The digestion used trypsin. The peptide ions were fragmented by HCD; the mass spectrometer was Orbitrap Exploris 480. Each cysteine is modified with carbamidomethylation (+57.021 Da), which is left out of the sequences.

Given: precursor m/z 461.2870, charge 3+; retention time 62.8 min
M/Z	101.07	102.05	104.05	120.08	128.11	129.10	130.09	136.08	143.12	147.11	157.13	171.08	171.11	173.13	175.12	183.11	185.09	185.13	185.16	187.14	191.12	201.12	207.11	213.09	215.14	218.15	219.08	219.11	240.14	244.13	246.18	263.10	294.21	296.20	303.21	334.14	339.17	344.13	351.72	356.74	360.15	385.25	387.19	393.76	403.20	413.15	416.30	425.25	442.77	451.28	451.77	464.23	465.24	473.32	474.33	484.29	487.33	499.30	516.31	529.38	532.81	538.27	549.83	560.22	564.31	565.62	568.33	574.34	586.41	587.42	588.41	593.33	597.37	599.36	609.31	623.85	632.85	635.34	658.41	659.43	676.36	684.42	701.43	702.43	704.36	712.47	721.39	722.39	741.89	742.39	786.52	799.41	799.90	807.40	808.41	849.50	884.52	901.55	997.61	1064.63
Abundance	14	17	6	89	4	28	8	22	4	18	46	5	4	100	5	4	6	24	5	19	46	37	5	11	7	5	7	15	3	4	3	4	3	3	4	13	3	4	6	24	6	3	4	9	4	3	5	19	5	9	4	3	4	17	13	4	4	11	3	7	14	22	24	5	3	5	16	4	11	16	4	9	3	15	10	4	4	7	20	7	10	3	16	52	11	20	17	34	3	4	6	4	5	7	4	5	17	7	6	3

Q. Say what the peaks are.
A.
mz,ion
147.11,y_1
246.18,y_2
487.33,y_4
712.47,y_6
356.74,y_6++
884.52,y_8
442.77,y_8++
997.61,y_9
499.30,y_9++
549.83,y_10++
599.36,y_11++
185.13,b_2
385.25,b_4
129.10,y_1-H2O
130.09,y_1-NH3
157.13,a_2
101.07,imm. Q

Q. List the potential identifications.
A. {"ALVTLGDPKLQVK": "98%"}
Probable second peptide in the scan: FPDMSEAYDKELIRK, charge 4, m/z 461.23; its peaks: y_2 303.21, b_3 360.15, y_3 416.30, y_4 529.38, y_6 786.52, y_7 901.55